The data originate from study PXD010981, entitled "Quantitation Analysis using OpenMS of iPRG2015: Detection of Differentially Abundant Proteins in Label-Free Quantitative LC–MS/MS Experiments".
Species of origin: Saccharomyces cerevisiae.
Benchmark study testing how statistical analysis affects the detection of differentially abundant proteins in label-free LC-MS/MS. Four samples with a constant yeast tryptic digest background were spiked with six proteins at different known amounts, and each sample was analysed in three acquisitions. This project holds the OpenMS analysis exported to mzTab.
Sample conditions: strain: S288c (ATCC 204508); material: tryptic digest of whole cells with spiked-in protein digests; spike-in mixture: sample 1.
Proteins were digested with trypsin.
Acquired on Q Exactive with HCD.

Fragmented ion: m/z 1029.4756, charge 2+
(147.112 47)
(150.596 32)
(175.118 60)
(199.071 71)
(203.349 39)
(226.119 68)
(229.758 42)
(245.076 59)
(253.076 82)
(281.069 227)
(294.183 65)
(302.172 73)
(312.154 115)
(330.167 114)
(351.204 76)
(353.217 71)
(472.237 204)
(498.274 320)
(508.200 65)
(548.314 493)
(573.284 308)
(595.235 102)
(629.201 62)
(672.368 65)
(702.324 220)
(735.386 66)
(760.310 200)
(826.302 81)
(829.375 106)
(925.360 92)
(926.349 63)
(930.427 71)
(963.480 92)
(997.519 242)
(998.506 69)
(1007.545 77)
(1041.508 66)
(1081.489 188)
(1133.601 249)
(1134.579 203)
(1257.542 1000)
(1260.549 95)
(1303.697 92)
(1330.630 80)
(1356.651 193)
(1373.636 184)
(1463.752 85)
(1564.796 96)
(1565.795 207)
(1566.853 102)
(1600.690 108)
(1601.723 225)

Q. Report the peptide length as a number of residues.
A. The peptide is 18 residues long.

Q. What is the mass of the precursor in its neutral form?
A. Evaluating 2 × (m/z − 1.00728) gives 2056.937 Da.

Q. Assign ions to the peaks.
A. {"y1": 147.112, "b2-H2O": 199.071, "y2": 294.183, "a3": 302.172, "b3-H2O": 312.154, "b3": 330.167, "y3": 351.204, "y4": 498.274, "b5": 573.284, "b6": 702.324, "y7": 829.375, "y8": 930.427, "y11": 1257.542, "y12": 1356.651, "y14": 1600.690}

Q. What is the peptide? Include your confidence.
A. [+42.0106]-SSLKDEVPTETSEDFGFK
Confidence: confident, 99%
Close rivals: none

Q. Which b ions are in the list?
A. b3, b5 and b6.

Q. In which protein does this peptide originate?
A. Nucleoporin NUP159 (NUP159, P40477), residues 2 to 19.

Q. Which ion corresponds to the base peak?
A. The ion y11 gives the peak at m/z 1257.542; it corresponds to the last 11 residues (PTETSEDFGFK), charge 1+.

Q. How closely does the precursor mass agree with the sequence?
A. The expected m/z is 1029.4811, making the error -5.4 ppm.